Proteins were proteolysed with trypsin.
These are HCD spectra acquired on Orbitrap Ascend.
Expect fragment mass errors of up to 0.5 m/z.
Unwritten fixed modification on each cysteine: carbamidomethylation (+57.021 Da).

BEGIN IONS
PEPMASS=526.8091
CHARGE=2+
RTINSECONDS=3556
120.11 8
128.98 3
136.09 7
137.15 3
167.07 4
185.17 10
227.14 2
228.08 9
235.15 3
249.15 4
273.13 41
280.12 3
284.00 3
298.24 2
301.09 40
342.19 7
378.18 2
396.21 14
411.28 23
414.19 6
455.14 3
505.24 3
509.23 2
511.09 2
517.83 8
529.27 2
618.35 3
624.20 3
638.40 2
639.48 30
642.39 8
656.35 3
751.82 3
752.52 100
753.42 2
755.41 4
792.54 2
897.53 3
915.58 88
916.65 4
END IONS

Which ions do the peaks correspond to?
[(185.17, "y1"), (298.24, "y2"), (411.28, "y3"), (639.48, "y5"), (752.52, "y6"), (915.58, "y7"), (301.09, "b2"), (414.19, "b3"), (642.39, "b5"), (755.41, "b6"), (167.07, "y1-H2O"), (280.12, "y2-H2O"), (897.53, "y7-H2O"), (396.21, "b3-H2O"), (273.13, "a2"), (517.83, "p-H2O++"), (136.09, "immonium Y"), (753.42, "y6 iso1"), (916.65, "y7 iso1")]

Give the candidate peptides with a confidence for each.
HYILDLLR[Label:13C(6)15N(4)], confident